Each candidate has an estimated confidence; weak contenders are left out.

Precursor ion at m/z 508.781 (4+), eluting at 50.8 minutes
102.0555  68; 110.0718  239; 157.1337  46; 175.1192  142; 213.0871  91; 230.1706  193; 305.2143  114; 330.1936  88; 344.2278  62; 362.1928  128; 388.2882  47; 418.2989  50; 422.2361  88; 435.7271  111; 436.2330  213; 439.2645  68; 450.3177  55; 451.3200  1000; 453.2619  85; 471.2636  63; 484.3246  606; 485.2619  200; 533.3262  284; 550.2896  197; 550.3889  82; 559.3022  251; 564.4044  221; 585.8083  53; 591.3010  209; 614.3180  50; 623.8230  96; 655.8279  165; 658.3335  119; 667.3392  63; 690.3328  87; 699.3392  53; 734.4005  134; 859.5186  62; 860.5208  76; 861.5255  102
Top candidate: [+304.2071]-RM[+15.9949]DFVPDESAIK[+304.2071] [0.99]
Molecular formula: C77[13C]14H148N18[15N]4O27S; Monoisotopic mass: 2031.0956 Da; Bonds covered: 8 of 11; Neutral mass: 2031.095 Da; Residues the ladder does not order: R1-D3, P6-D7
Matched peaks:
y1: 451.32
y2: 564.40
b3(2+): 362.19
b4(2+): 435.73
b5(2+): 485.26
b7(2+): 591.30
b8(2+): 655.83
b9(2+): 699.34
b9-H2O(2+): 690.33
Imm-E: 102.06
intact tag: 305.21

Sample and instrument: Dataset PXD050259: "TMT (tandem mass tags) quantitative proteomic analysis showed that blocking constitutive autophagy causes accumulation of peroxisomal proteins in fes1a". The specimen is from Arabidopsis thaliana. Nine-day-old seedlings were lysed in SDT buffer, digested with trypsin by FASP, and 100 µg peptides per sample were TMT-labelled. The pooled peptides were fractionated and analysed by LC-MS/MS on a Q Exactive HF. Sample details: material: seedlings; medium: MS solid medium. Protein cleavage by trypsin. The spectra come from Q Exactive HF, and fragmentation was by HCD.